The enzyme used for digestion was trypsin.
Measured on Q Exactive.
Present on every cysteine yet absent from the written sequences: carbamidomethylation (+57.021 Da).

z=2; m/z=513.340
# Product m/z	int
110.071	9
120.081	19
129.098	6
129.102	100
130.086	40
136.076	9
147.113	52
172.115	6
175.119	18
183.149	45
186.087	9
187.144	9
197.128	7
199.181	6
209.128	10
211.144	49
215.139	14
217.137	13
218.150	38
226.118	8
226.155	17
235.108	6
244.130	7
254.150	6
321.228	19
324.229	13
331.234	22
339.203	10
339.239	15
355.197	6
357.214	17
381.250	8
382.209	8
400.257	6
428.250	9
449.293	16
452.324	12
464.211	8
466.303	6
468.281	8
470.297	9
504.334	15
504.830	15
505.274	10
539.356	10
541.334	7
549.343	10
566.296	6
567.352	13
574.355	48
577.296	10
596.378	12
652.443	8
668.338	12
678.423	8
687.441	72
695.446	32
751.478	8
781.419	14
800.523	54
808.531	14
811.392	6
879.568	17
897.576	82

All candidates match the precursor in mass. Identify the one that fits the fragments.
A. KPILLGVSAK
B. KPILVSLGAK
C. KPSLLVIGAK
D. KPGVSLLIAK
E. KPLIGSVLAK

KPLIGSVLAK, choice E. Looking at matched b and y ions, we get 12 for A, 12 for B, 9 for C, 10 for D and 15 for E.

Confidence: firm
Identified fragments: 147.113 y1 | 218.150 y2 | 331.234 y3 | 574.355 y6 | 687.441 y7 | 800.523 y8 | 897.576 y9 | 449.293 y9²⁺ | 226.155 b2 | 339.239 b3 | 452.324 b4 | 596.378 b6 | 695.446 b7 | 808.531 b8 | 879.568 b9 | 129.102 y1-H2O | 130.086 y1-NH3 | 209.128 b2-NH3 | 321.228 b3-H2O | 678.423 b7-NH3 | 504.334 prec-H2O²⁺ | 504.830 prec-NH3²⁺ | 183.149 internal PL-CO | 211.144 internal PL | 226.118 internal GSV-H2O | 244.130 internal GSV | 324.229 internal PLI | 357.214 internal IGSV | 381.250 internal PLIG | 468.281 internal PLIGS | 567.352 internal PLIGSV